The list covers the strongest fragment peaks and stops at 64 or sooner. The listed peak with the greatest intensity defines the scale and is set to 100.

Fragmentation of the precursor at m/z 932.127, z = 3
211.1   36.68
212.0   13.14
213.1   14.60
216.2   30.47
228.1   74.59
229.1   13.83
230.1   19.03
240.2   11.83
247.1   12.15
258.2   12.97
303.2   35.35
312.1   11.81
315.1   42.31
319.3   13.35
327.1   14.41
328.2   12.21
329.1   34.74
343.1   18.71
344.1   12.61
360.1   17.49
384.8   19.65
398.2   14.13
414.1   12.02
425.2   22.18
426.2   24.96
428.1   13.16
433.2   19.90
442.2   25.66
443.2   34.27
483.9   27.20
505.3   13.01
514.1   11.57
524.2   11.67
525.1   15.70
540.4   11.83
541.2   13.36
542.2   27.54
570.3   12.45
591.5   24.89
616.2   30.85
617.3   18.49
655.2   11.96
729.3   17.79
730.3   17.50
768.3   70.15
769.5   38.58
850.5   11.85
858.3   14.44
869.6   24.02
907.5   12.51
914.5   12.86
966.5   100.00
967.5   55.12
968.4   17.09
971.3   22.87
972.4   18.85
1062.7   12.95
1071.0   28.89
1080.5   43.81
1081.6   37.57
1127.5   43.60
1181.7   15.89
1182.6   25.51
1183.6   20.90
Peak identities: [(319.3, "y_3"), (433.2, "y_4"), (570.3, "y_5"), (768.3, "y_7"), (384.8, "y_7++"), (966.5, "y_9"), (483.9, "y_9++"), (1080.5, "y_10"), (1071.0, "y_20++"), (1127.5, "y_21++"), (228.1, "b_2"), (329.1, "b_3"), (443.2, "b_4"), (542.2, "b_5"), (655.2, "b_6"), (1062.7, "b_20++"), (1181.7, "b_22++"), (211.1, "b_2-NH3"), (312.1, "b_3-NH3"), (425.2, "b_4-H2O"), (426.2, "b_4-NH3"), (967.5, "y_9 isotope"), (1081.6, "y_10 isotope")]
ID: VQTNVLNDVIMDAVAMNPTPTHNGSR
Estimated probability: 99%
Mods: none; Elemental formula: C116H192N36O40S2; Calculated mass: 2793.3538 Da; Intensity explained: 51%; Backbone bonds with an ion: 12 of 25; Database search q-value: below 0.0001; Species: Bacillus subtilis

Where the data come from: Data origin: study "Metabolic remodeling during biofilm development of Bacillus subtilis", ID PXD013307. The sample was obtained from Bacillus subtilis subsp. subtilis NCIB 3610 = ATCC 6051 = DSM 10. Sample conditions: strain: NCIB 3610; material: pellicle biofilm cells; time: 32 h. The digestion used trypsin. The fragments were produced by HCD. MS2 resolution: low (0.5 m/z tolerance).